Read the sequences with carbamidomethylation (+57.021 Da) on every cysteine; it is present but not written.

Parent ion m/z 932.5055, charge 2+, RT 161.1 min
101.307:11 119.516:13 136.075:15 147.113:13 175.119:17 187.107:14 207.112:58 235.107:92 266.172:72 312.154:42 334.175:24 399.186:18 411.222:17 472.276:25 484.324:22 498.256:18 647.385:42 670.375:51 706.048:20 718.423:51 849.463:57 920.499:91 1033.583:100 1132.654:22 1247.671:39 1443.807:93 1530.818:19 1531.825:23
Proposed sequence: SFVSPVDVLAMAYPVLR 0.99
Modifications: none | Chemical formula: C87H138N20O23S | Calculated monoisotopic mass: 1862.9964 Da | Matched intensity: 79% | Cleavages seen: 12 of 16 | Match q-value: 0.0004 | Neutral mass: 1862.996 Da | Residues whose order the peaks leave open: S1-F2, P5-V6, P14-L16
What each peak is: y(1) = 175.119 | y(4) = 484.324 | y(5) = 647.385 | y(6) = 718.423 | y(7) = 849.463 | y(8) = 920.499 | y(9) = 1033.583 | y(10) = 1132.654 | y(11) = 1247.671 | y(13) = 1443.807 | y(14) = 1530.818 | b(2) = 235.107 | b(3) = 334.175 | a(2) = 207.112 | int(VS) = 187.107 | int(PVD) = 312.154 | int(SPVD) = 399.186 | int(PVDV) = 411.222 | Y immonium = 136.075 | y(14) isotope = 1531.825

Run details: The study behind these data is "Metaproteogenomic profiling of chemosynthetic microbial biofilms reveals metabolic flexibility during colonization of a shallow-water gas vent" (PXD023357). Conditions of this sample: organism: microbial mat metagenome (Epsilon- and Gammaproteobacteria); material: filamentous microbial biofilm; setting: shallow-water marine gas vent, about 3 m depth; extract: total protein, Laemmli buffer and urea, in-gel trypsin digest; method: label-free nanoLC-MS/MS, C18, Q Exactive HF, data-dependent acquisition. Proteins were cut into peptides with trypsin.